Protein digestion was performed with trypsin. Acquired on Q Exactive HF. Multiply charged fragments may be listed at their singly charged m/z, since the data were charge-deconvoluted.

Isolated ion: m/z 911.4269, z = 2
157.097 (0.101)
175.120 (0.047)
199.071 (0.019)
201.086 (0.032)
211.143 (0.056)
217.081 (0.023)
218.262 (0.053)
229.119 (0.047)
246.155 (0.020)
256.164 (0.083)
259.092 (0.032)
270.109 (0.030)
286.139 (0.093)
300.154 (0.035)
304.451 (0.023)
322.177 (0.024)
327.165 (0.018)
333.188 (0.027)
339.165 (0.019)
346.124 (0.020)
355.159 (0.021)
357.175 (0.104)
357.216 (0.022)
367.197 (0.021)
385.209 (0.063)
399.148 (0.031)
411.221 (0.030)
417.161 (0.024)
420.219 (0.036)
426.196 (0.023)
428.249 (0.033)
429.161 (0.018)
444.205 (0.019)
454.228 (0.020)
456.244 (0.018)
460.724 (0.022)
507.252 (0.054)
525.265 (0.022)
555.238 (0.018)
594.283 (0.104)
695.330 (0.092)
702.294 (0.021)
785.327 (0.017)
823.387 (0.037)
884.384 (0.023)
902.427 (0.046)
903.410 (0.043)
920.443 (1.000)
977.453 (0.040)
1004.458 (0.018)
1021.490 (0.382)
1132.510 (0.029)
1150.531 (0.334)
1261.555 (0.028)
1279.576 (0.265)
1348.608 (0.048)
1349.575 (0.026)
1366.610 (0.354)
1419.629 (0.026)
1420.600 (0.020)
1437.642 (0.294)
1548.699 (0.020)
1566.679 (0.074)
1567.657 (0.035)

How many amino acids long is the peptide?
18 residues.

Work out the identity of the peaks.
[(175.120, "y1 +R"), (246.155, "y2 +A"), (333.188, "y3 +S"), (420.219, "y4 +S"), (507.252, "y5 +S"), (594.283, "y6 +S"), (695.330, "y7 +T"), (823.387, "y8 +Q"), (920.443, "y9 +P"), (460.724, "y9^2"), (1021.490, "y10 +T"), (1150.531, "y11 +E"), (1279.576, "y12 +E"), (1366.610, "y13 +S"), (1437.642, "y14 +A"), (1566.679, "y15 +E"), (157.097, "b2 +VG"), (256.164, "b3 +V"), (385.209, "b4 +E"), (456.244, "b5 +A"), (903.410, "y9-NH3"), (1004.458, "y10-NH3"), (1132.510, "y11-H2O"), (1261.555, "y12-H2O"), (1348.608, "y13-H2O"), (1349.575, "y13-NH3"), (1419.629, "y14-H2O"), (367.197, "b4-H2O"), (525.265, "b6-H2O"), (428.249, "a5"), (199.071, "SE-H2O internal"), (201.086, "EA internal"), (217.081, "SE internal"), (229.119, "VE internal"), (259.092, "EE internal"), (286.139, "GVE internal"), (300.154, "VEA internal"), (327.165, "TPQ internal"), (346.124, "SEE internal"), (357.175, "GVEA internal"), (417.161, "EASE internal")]

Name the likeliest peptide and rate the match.
VGVEASEETPQTSSSSAR (very high)

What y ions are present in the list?
y1, y2, y3, y4, y5, y6, y7, y8, y9, y10, y11, y12, y13, y14 and y15.

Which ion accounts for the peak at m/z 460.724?
The ion at m/z 460.724 is y9^2, corresponding to the last 9 residues (PQTSSSSAR), charge 2+.

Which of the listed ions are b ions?
b2, b3, b4 and b5.

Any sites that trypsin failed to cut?
Zero missed sites.